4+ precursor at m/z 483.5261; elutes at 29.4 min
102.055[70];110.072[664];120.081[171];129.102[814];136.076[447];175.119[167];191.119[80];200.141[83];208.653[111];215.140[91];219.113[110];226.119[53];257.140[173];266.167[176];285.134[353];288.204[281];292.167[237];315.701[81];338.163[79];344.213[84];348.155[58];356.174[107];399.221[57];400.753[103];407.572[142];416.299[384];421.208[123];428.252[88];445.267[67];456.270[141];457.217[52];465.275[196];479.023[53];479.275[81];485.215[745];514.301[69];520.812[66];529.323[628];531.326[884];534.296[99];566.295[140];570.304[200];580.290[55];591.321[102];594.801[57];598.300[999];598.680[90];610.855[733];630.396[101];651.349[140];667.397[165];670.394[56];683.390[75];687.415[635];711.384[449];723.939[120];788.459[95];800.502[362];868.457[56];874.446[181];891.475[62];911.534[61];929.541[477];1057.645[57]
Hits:
1. HFAELIYKEIGVDKIR: firm
Explained intensity: 91%
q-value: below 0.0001
Measured neutral mass: 1930.075 Da
Labelled peaks:
| m/z | ion |
|---|---|
| 102.055 | imm. E |
| 110.072 | imm. H |
| 120.081 | imm. F |
| 136.076 | imm. Y |
| 175.119 | y1 |
| 191.119 | internal FA-28 |
| 200.141 | y3-17^2+ |
| 208.653 | y3^2+ |
| 219.113 | internal FA |
| 257.140 | a2 |
| 266.167 | y4^2+ |
| 285.134 | b2 |
| 288.204 | y2 |
| 292.167 | internal YK |
| 315.701 | y5^2+ |
| 338.163 | b3-18 |
| 344.213 | y6^2+ |
| 348.155 | internal FAE |
| 356.174 | b3 |
| 399.221 | internal EIGV |
| 400.753 | y7^2+ |
| 407.572 | y10^3+ |
| 416.299 | y3 |
| 421.208 | internal YKE |
| 428.252 | internal KEIG |
| 445.267 | y11^3+ |
| 456.270 | y8-18^2+ |
| 457.217 | a4 |
| 465.275 | y8^2+ |
| 479.023 | precursor-18^4+ |
| 479.275 | precursor-18^4+ 13C |
| 485.215 | b4 |
| 514.301 | y4-17 |
| 520.812 | y9-17^2+ |
| 529.323 | y9^2+ |
| 531.326 | y4 |
| 534.296 | internal IYKE |
| 566.295 | b9^2+ |
| 570.304 | a5 |
| 580.290 | b5-18 |
| 598.300 | b5 |
| 598.680 | y15^3+ |
| 610.855 | y10^2+ |
| 630.396 | y5 |
| 651.349 | b11^2+ |
| 667.397 | y11^2+ |
| 670.394 | y6-17 |
| 683.390 | a6 |
| 687.415 | y6 |
| 711.384 | b6 |
| 723.939 | y12^2+ |
| 788.459 | y13^2+ |
| 800.502 | y7 |
| 874.446 | b7 |
| 911.534 | y8-18 |
| 929.541 | y8 |
| 1057.645 | y9 |

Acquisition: Species in the dataset: Nitratidesulfovibrio vulgaris str. Hildenborough and Methanococcus maripaludis S2. Sample conditions: treatment: monoculture; material: whole cells; medium: CCMA medium, anaerobic, 37 °C; time: stationary phase. Proteins were cut into peptides with trypsin. Spectra from Orbitrap Exploris 480, fragmentation method HCD.